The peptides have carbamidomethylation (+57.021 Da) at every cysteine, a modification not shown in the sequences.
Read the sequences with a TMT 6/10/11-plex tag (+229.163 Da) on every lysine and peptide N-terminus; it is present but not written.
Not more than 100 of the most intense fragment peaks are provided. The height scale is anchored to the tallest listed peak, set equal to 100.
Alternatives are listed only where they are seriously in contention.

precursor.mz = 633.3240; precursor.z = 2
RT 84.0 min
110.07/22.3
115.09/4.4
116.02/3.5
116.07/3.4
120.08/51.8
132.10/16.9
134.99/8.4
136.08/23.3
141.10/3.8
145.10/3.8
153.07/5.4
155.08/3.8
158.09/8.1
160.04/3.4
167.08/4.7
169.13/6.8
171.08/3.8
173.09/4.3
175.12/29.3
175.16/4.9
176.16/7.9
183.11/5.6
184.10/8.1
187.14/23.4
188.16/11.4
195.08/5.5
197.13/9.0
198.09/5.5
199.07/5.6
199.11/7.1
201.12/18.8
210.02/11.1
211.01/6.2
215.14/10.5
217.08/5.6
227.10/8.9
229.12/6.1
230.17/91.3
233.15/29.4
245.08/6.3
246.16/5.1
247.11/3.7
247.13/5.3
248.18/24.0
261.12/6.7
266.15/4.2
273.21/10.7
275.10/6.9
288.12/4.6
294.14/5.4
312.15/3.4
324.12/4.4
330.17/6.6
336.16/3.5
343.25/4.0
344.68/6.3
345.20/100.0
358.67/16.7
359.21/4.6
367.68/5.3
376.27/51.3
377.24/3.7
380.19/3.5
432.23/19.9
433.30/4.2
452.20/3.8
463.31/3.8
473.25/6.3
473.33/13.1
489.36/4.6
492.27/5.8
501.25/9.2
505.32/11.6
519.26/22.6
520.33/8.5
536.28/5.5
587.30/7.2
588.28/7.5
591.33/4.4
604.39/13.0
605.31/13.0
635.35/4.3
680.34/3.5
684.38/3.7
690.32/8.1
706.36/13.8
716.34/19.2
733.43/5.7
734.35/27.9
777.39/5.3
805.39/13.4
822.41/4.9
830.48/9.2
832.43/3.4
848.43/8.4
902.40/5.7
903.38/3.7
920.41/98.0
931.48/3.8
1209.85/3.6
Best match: N(deam)SSNTADITI
Posterior probability: 99%
Close rivals: n/a
Modified residues: deamidation on N1; Theoretical neutral mass: 1264.6350 Da; Precursor mass error: -1.2 ppm; Share of listed intensity explained: 42%; Backbone bonds with an ion: 8 of 9; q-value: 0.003; Protein match: Cell cycle control protein 50A (TMEM30A, Q9NV96); Protein positions: 352-361
Peak annotations: 132.10: y1; 215.14: y2-H2O; 230.17: tag ion; 233.15: y2; 288.12: int. TAD; 312.15: int. DIT-H2O; 330.17: int. DIT; 345.20: b1; 432.23: b2; 501.25: b3-H2O; 519.26: b3; 706.36: a5; 716.34: b5-H2O; 734.35: b5; 777.39: a6; 805.39: b6; 902.40: b7-H2O; 903.38: b7-NH3; 920.41: b7

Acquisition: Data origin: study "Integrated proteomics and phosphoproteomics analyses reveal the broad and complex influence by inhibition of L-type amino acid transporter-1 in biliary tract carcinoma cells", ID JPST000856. Sample from Homo sapiens. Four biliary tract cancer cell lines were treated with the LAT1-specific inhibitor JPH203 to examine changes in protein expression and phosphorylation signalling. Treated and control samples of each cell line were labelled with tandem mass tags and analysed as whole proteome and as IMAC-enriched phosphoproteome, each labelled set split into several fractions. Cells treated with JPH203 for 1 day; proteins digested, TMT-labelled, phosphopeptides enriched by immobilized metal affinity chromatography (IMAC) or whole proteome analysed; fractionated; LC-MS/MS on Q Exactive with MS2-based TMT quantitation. Recorded for this sample: strain: KKU-213; material: biliary tract cancer cells; extract: whole proteome. Proteolytic enzyme: trypsin. The instrument in this experiment was Q Exactive.